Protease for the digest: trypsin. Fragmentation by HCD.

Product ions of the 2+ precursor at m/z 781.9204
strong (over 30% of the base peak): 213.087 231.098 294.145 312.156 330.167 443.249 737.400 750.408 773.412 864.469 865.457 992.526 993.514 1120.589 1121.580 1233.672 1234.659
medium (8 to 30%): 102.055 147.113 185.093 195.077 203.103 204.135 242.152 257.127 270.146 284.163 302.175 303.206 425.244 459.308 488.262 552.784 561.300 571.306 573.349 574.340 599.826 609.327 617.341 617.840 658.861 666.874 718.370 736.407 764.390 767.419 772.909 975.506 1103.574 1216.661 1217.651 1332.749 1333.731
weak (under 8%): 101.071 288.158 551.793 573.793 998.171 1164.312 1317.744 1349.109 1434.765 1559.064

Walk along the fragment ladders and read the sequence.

Charge 2+ and m/z 781.9204 put the neutral mass of the precursor at 1561.826 Da.

y series, read from the C-terminus, starting from water plus a proton (19.018):
y1 147.113: +128.095 = K
y2 204.135: +57.022 = G
y3 303.206: +99.071 = V
y4 459.308: +156.102 = R
y5 573.349: +114.041 = N
y6 736.407: +163.058 = Y
y7 864.469: +128.062 = Q
y8 992.526: +128.057 = Q
y9 1120.589: +128.063 = Q
y10 1233.672: +113.083 = L/I
y11 1332.749: +99.077 = V
Delta (MH+ - last y): 230.08 = a gap consistent with E + T

Series: b; read from: N-terminus; start: a proton (1.007):
b2 231.098: +230.091 = a gap consistent with E + T, or M + V
b3 330.167: +99.069 = V
b4 443.249: +113.082 = L/I
b5 571.306: +128.057 = Q

Together the steps give <230.091>VLQQQYNRVGK, with each open stretch written as its mass. Mass does not tell L from I, so L stands for either.

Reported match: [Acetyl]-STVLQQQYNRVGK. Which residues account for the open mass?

- [Acetyl]-ST: calculated 230.090, observed 230.091
Peptide mass: 1561.821 Da (calculated).

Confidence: firm, 99%
Ion assignments: 147.11: y1, 204.14: y2, 303.21: y3, 459.31: y4, 573.35: y5, 736.41: y6, 864.47: y7, 992.53: y8, 1120.59: y9, 1233.67: y10, 617.34: y10++, 1332.75: y11, 666.87: y11++, 231.10: b2, 330.17: b3, 443.25: b4, 571.31: b5, 975.51: y8-NH3, 488.26: y8-NH3++, 1103.57: y9-NH3, 1216.66: y10-NH3, 213.09: b2-H2O, 312.16: b3-H2O, 425.24: b4-H2O, 102.06: a1, 203.10: a2, 302.18: a3, 772.91: p-H2O++, 773.41: p-NH3++, 242.15: internal LQ, 257.13: internal QQ, 101.07: immonium Q, 617.84: y10++ M+1